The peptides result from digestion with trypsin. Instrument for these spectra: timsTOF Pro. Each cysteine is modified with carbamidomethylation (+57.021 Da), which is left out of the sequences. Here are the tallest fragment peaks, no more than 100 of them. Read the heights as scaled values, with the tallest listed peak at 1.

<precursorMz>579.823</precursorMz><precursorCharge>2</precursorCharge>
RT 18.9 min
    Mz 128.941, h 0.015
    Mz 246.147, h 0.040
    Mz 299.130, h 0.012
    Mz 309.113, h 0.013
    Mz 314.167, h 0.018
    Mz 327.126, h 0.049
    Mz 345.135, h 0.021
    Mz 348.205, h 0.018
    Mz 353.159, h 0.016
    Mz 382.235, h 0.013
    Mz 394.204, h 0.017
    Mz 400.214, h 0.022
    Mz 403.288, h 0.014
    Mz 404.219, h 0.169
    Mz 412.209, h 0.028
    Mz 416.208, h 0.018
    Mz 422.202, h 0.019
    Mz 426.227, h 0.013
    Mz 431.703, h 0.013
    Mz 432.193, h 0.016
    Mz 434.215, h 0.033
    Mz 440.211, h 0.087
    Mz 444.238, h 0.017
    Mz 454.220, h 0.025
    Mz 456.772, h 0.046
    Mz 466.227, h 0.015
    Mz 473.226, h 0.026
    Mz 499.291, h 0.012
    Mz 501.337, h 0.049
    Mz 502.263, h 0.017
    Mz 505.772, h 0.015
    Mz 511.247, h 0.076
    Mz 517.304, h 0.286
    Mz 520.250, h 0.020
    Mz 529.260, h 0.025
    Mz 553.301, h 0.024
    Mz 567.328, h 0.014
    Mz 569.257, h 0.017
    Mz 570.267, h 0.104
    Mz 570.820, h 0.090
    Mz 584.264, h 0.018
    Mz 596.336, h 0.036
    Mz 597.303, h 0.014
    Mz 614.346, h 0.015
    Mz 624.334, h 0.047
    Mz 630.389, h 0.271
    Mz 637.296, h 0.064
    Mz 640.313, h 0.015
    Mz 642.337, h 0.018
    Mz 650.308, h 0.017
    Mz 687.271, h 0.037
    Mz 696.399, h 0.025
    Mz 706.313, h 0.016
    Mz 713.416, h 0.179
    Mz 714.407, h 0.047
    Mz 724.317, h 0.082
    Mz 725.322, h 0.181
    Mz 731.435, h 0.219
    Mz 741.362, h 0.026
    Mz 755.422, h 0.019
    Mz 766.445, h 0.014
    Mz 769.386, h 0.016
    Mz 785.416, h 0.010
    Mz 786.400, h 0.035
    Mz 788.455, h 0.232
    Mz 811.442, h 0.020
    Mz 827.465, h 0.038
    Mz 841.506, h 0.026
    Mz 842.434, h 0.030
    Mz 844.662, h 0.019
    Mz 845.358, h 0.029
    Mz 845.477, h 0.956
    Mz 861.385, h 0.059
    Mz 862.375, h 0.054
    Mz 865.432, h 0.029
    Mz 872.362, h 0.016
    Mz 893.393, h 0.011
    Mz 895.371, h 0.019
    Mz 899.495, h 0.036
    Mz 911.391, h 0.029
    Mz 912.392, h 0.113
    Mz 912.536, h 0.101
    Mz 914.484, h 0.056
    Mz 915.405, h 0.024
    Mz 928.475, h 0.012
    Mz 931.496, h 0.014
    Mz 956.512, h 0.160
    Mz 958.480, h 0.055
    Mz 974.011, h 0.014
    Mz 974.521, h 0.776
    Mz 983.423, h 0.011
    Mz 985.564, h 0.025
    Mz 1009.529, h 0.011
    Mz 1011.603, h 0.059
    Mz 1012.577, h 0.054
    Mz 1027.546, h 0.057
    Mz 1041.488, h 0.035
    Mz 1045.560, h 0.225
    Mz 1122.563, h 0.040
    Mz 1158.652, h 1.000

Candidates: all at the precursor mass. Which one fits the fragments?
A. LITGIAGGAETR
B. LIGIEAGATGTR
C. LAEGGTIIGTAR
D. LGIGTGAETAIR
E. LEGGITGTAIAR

Pick C, LAEGGTIIGTAR.

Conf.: almost certain, 99%
Labelled peaks:
| m/z | ion |
|---|---|
| 404.219 | y_4+ |
| 517.304 | y_5+ |
| 630.389 | y_6+ |
| 731.435 | y_7+ |
| 788.455 | y_8+ |
| 845.477 | y_9+ |
| 974.521 | y_10+ |
| 1045.560 | y_11+ |
| 314.167 | b_3+ |
| 529.260 | b_6+ |
| 642.337 | b_7+ |
| 755.422 | b_8+ |
| 499.291 | y_5-H2O+ |
| 713.416 | y_7-H2O+ |
| 714.407 | y_7-NH3+ |
| 827.465 | y_9-H2O+ |
| 956.512 | y_10-H2O+ |
| 1027.546 | y_11-H2O+ |
| 511.247 | b_6-H2O+ |
| 624.334 | b_7-H2O+ |
| 614.346 | a_7+ |
| 570.820 | parent-H2O++ |
| 345.135 | int EGGT |